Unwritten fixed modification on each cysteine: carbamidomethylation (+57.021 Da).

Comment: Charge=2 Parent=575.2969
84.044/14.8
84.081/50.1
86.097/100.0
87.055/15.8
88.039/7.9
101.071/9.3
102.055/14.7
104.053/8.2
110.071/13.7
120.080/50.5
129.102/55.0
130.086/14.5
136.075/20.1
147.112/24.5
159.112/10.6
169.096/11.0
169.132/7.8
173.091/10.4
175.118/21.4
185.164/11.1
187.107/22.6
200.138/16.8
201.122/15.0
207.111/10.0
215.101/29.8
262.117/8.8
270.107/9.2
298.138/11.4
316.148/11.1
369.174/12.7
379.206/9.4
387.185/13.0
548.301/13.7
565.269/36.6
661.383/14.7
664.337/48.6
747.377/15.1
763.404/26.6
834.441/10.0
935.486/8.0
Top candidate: VDTAVVGEFGR - very high, 99%
Molecular formula: C50H80N14O17
Calculated monoisotopic mass: 1148.5826 Da
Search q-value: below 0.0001
Taxon: Sparus aurata
Stretches of unproven order: V1-D2, G7-E8, F9-G10
Matched peaks: imm E-H2O at 84.04; imm D at 88.04; imm E at 102.06; imm F at 120.08; y1 at 175.12; a2 at 187.11; b2 at 215.10; b3-H2O at 298.14; b3 at 316.15; b4-H2O at 369.17; y3 at 379.21; b4 at 387.19; y5 at 565.27; y6 at 664.34; y7 at 763.40; y8 at 834.44; y9 at 935.49

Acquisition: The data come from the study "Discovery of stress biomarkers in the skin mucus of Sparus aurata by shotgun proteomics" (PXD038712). The specimen is from Sparus aurata. Conditions of this sample: material: skin mucus; treatment: repeated net-handling. Enzyme: trypsin. Source instrument: Q Exactive.